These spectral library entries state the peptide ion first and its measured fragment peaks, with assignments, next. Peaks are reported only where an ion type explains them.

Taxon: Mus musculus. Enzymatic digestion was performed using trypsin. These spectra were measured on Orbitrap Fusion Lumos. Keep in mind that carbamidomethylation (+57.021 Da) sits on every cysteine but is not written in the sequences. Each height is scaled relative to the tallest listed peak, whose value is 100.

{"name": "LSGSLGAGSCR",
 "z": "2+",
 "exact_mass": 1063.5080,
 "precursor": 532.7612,
 "mz": [145.061, 173.129, 175.119, 183.113, 201.123, 214.082, 232.093, 240.134, 258.145, 299.172, 317.181, 318.121, 327.166, 335.150, 345.177, 360.676, 422.181, 423.697, 440.250, 479.203, 550.239, 590.234, 607.261, 720.346, 807.378, 864.399, 933.420, 951.431],
 "I": [2.1, 19.2, 4.8, 3.6, 17.9, 3.5, 6.1, 12.3, 3.5, 4.2, 4.9, 1.6, 16.1, 2.1, 9.8, 2.1, 3.4, 2.0, 2.5, 24.1, 18.8, 3.0, 100.0, 26.7, 10.8, 45.0, 4.3, 35.0],
 "annotation": ["int. SG", "a2", "y1", "b2-H2O", "b2", "int. SGS-H2O", "int. SGS", "b3-H2O", "b3", "int. LGAG", "a4", "y2-NH3", "b4-H2O", "y2", "b4", "y7(2+)", "y3", "y9-H2O(2+)", "b5-H2O", "y4", "y5", "y6-NH3", "y6", "y7", "y8", "y9", "y10-H2O", "y10"]}
How sure: 0.99

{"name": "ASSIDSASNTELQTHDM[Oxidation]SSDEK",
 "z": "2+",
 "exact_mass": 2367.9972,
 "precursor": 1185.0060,
 "mz": [228.098, 246.109, 258.144, 276.156, 316.152, 341.184, 403.185, 478.218, 565.252, 614.283, 632.293, 648.286, 712.284, 763.317, 827.309, 916.410, 948.403, 964.362, 1065.420, 1153.017, 1176.484, 1193.481, 1242.561, 1306.572],
 "I": [100.0, 29.4, 50.5, 69.0, 46.8, 34.0, 32.8, 36.4, 39.4, 28.8, 23.2, 43.1, 31.8, 55.3, 53.5, 23.9, 24.5, 58.6, 80.2, 34.7, 40.8, 39.1, 37.1, 35.3],
 "annotation": ["b3-H2O", "b3", "y2-H2O", "y2", "int. SID", "b4-H2O", "int. SSID", "y4", "y5", "b7-H2O", "b7", "y6-CH4SO", "y6", "y7-CH4SO", "y7", "b10-H2O", "y17(2+)", "y8", "y9", "parent-CH4SO(2+)", "parent-NH3(2+)", "y10", "y11-CH4SO", "y11"]}
How sure: 0.99

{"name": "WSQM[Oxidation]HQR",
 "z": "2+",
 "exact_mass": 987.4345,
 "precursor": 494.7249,
 "mz": [101.071, 159.092, 175.120, 246.124, 274.119, 303.178, 349.658, 358.170, 369.687, 384.168, 401.686, 440.238, 462.727, 485.721, 486.213, 523.276, 587.274, 651.334, 715.333, 738.367, 785.343, 802.365],
 "I": [7.2, 100.0, 20.1, 7.1, 8.2, 29.1, 12.5, 5.1, 14.6, 5.2, 37.3, 26.9, 24.2, 4.8, 57.3, 21.9, 17.3, 27.2, 22.6, 48.5, 4.9, 42.4],
 "annotation": ["immonium Q", "immonium W", "y1", "a2", "b2", "y2", "y5-NH3(2+)", "y5(2+)", "y6-CH4SO(2+)", "b3-H2O", "y6(2+)", "y3", "parent-CH4SO(2+)", "parent-H2O(2+)", "parent-NH3(2+)", "y4-CH4SO", "y4", "y5-CH4SO", "y5", "y6-CH4SO", "y6-NH3", "y6"]}
How sure: 0.99